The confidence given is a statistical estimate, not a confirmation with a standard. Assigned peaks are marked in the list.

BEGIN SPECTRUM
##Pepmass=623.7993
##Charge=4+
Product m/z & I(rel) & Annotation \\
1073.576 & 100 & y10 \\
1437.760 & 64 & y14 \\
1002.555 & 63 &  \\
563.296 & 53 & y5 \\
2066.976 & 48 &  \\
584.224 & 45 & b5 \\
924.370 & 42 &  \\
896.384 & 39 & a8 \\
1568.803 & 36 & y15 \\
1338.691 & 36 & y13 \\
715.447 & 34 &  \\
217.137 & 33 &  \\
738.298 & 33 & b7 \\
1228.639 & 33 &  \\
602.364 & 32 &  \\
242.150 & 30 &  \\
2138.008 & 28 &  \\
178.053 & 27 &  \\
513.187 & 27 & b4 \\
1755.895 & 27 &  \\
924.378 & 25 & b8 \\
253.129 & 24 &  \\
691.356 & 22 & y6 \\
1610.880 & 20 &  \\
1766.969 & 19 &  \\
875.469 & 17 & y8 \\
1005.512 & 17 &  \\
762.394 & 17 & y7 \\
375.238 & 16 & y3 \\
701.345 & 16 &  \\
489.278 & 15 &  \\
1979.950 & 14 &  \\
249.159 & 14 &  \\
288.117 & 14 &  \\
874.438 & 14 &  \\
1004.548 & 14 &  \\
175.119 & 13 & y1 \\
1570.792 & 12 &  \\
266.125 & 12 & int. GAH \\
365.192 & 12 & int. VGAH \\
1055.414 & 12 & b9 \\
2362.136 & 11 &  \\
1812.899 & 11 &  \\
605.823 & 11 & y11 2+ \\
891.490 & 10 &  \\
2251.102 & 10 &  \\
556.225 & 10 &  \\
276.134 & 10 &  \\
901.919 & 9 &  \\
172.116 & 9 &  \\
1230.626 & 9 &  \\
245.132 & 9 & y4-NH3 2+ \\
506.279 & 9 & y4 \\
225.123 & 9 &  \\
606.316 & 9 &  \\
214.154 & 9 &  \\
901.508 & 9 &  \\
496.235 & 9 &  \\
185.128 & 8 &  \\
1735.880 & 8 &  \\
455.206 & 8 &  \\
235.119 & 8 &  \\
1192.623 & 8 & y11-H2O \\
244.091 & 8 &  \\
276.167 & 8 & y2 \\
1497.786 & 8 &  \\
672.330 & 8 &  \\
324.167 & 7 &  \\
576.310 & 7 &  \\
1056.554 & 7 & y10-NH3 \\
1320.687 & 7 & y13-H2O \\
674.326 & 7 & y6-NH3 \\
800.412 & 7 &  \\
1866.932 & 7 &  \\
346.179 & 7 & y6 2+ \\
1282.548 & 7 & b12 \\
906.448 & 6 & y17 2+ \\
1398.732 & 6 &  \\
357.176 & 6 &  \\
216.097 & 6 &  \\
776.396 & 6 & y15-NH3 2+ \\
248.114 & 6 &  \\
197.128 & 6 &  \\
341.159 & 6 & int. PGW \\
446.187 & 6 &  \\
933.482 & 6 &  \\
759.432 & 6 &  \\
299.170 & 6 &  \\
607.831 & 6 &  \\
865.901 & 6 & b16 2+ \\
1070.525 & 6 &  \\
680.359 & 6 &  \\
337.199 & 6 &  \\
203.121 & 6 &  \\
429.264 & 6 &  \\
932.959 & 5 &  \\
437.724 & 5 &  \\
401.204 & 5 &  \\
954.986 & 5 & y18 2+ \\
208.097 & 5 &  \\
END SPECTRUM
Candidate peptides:
  C[+57.0215]GTH[+57.0215]APGWMVGAHPTLAQGMVTR 0.60
  [+57.0215]-C[+57.0215]GTHAPGWMVGAHPTLAQGMVTR 0.10
These differ only in where the modification sits.
Precursor neutral mass: 2491.168 Da

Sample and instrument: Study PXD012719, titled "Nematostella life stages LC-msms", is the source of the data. Sample: Nematostella vectensis. Digest: trypsin. Measured on Q Exactive. Multiply charged fragments may be listed at their singly charged m/z, since the data were charge-deconvoluted.